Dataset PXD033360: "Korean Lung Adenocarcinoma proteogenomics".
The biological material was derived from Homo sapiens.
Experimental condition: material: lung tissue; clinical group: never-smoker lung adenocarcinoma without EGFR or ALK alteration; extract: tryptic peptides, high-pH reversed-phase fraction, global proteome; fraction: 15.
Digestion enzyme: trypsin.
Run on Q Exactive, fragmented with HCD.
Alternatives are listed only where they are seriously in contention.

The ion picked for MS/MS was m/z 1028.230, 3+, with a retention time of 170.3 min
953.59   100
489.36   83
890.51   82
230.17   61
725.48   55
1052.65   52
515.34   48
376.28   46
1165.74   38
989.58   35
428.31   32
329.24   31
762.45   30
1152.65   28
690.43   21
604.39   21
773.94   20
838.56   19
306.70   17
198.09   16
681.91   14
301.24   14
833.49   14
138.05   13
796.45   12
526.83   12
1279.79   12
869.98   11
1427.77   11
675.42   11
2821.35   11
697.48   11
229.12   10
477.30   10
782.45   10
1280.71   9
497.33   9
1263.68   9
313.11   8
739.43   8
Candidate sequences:
1. (tmt)-VVSPIIDVINM(ox)DNFQYVGASADLK(tmt) [0.90]
PTMs: a TMT 6/10/11-plex tag on the N-terminus, oxidation on M11 and a TMT 6/10/11-plex tag on K24
Protein match: Polypeptide N-acetylgalactosaminyltransferase 2 (GALNT2, Q10471)
Neutral mass: 3081.668 Da
Order taken from the database: P4-I5, M11-N13
Annotation: internal ID at 229.12, intact tag at 230.17, a1 at 301.24, b1 at 329.24, y1 at 376.28, b2 at 428.31, y2 at 489.36, b3-H2O at 497.33, b3 at 515.34, y3 at 604.39, y4 at 675.42, a5 at 697.48, b5 at 725.48, y5 at 762.45, y6 at 833.49, b6 at 838.56, y7 at 890.51, b7 at 953.59, y8 at 989.58, b8 at 1052.65, y9 at 1152.65, b9 at 1165.74, y10-NH3 at 1263.68, b10 at 1279.79, y10 at 1280.71, y11 at 1427.77